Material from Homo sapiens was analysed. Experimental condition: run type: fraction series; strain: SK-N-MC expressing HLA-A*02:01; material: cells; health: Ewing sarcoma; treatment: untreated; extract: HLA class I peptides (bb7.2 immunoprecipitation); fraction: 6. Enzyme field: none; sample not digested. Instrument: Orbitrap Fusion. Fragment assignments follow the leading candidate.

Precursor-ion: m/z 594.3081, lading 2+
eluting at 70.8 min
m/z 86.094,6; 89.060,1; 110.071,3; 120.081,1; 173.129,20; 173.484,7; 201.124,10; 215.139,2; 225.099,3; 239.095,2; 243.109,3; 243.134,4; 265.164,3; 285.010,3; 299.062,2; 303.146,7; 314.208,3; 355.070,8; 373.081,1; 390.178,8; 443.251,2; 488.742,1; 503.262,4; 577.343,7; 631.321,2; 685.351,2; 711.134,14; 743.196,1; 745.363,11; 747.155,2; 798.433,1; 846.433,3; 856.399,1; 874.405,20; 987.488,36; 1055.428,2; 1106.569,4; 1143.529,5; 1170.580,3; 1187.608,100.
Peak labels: 110.071 immonium H, 120.081 immonium F, 173.129 a2, 201.124 b2, 215.139 int. LE-CO, 225.099 int. SH, 243.109 int. NQ, 243.134 int. LE, 303.146 y2, 314.208 b3, 390.178 y3, 443.251 b4, 503.262 y4, 631.321 y5, 685.351 b6, 745.363 y6, 798.433 b7, 856.399 y7-H2O, 874.405 y7, 987.488 y8, 1187.608 precursor
Best match: SLLENQISHF
Confidence in the match: 99%
Runners-up: none close
Modifications: none
Chemical formula: C53H82N14O17
Mass error: +2.9 ppm
Bonds covered: 7 of 9
Species: Homo sapiens
Measured neutral mass: 1186.602 Da
Residues the ladder does not order: S1-L2, H9-F10